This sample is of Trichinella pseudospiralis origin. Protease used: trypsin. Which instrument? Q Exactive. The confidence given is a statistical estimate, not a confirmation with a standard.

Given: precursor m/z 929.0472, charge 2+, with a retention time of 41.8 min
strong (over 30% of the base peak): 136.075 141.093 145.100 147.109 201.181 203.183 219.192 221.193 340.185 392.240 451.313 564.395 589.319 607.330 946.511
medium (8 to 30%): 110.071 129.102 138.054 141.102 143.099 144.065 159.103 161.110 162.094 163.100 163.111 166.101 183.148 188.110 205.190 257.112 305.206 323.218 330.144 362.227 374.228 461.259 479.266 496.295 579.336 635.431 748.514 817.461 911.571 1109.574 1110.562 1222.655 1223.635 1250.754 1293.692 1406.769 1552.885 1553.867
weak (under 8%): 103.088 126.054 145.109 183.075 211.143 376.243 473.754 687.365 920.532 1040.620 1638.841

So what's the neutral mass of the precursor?
The value is 1856.080 Da, the product of (m/z − 1.00728) and 2.

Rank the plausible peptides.
[iTRAQ8plex]-SSQPIEYLAIK[iTRAQ8plex] - 99%

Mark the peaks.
[(451.31, "y1"), (564.40, "y2"), (635.43, "y3"), (748.51, "y4"), (911.57, "y5"), (1040.62, "y6"), (1250.75, "y8"), (392.24, "b1"), (479.27, "b2"), (607.33, "b3"), (817.46, "b5"), (946.51, "b6"), (1109.57, "b7"), (1222.66, "b8"), (1293.69, "b9"), (1406.77, "b10"), (461.26, "b2-H2O"), (589.32, "b3-H2O"), (687.37, "b4-NH3"), (579.34, "a3"), (920.53, "p-NH3 2+"), (340.19, "internal PIE"), (136.08, "imm Y")]

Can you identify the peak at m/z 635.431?
The ion at m/z 635.431 is y3, corresponding to the last 3 residues (AIK), charge 1+.